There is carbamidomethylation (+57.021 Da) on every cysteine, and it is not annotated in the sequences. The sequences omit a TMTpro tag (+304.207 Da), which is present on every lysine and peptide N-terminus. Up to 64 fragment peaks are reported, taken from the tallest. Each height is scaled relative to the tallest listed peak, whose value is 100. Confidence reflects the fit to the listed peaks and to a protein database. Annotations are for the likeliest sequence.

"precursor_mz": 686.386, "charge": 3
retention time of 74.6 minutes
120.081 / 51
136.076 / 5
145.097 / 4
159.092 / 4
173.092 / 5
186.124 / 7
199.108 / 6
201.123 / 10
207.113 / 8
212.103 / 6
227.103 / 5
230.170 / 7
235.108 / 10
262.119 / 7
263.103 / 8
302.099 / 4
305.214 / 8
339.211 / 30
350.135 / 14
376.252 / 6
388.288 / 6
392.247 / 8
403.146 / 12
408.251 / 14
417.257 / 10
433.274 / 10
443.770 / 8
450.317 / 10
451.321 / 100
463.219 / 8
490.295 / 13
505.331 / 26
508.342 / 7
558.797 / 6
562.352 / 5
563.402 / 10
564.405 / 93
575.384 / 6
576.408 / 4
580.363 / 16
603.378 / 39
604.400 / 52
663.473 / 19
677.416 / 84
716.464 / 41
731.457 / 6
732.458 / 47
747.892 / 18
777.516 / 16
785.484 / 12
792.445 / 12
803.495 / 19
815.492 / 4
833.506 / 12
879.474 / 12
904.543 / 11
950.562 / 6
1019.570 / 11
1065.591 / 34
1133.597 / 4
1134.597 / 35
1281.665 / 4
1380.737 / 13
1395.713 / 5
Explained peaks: {"451.321": "y1", "677.416": "y3", "120.081": "imm. F", "716.464": "b4", "603.378": "b3", "1065.591": "b7", "339.211": "y3++", "803.495": "b5", "580.363": "y2", "350.135": "int. SFD", "1380.737": "b10", "490.295": "b2", "785.484": "b5-H2O", "879.474": "y5", "792.445": "y4", "433.274": "b1", "235.108": "int. SF", "201.123": "int. LS", "463.219": "int. LSFD", "207.113": "int. SF-CO", "305.214": "cleaved tag", "263.103": "int. FD", "575.384": "a3", "199.108": "int. PE-CO", "950.562": "b6", "562.352": "y2-H2O", "227.103": "int. PE"}
Likeliest peptide: QGILSFDLSDPEK [high, 99%]
Modified residues: only the fixed ones
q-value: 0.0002
Source protein: Trafficking protein particle complex subunit 11 (Trappc11, B2RXC1)
Protein's organism: Mus musculus

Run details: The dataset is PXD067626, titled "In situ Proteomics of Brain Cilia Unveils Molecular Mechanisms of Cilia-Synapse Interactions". The specimen is from Mus musculus. Conditions of this sample: extract: streptavidin-enriched biotinylated proteins; fraction: fraction 6. Peptides were generated by digestion with trypsin. The technique used to fragment the peptides was HCD.